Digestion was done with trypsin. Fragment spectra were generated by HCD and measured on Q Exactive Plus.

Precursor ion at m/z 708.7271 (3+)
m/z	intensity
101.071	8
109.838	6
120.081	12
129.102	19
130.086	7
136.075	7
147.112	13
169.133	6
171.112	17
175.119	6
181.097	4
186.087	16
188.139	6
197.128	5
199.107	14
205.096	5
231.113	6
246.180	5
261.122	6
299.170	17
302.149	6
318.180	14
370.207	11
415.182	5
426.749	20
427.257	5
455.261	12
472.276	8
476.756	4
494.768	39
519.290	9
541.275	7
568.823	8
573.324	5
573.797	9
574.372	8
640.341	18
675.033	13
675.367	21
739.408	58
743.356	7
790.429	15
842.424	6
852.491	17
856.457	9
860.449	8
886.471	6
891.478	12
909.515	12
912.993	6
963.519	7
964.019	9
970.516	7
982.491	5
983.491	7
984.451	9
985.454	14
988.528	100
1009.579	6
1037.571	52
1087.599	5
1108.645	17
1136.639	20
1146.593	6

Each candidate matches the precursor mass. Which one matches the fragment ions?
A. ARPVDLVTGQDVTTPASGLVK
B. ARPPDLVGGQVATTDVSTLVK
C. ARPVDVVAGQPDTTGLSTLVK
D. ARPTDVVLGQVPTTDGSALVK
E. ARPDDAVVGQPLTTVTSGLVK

The answer is D, ARPTDVVLGQVPTTDGSALVK. Matching the b and y ions to the spectrum gives 9 for A, 3 for B, 2 for C, 19 for D and 2 for E.

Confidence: firm
Matched peaks: 101.071: Imm-Q | 129.102: y1-18 | 130.086: y1-17 | 147.112: y1 | 169.133: internal VP-28 | 171.112: internal LG | 181.097: internal PT-18 | 186.087: internal GQ | 197.128: internal VP | 199.107: internal PT | 246.180: y2 | 299.170: internal LGQ | 370.207: b7^2+ | 415.182: internal PTTD | 426.749: b8^2+ | 427.257: internal DVVL | 455.261: b9^2+ | 494.768: y10^2+ | 519.290: b10^2+ | 541.275: b5 | 568.823: b11^2+ | 640.341: b6 | 739.408: b7 | 790.429: y8 | 852.491: b8 | 891.478: y9 | 909.515: b9 | 970.516: y10-18 | 988.528: y10 | 1009.579: a10 | 1037.571: b10 | 1087.599: y11 | 1108.645: a11 | 1136.639: b11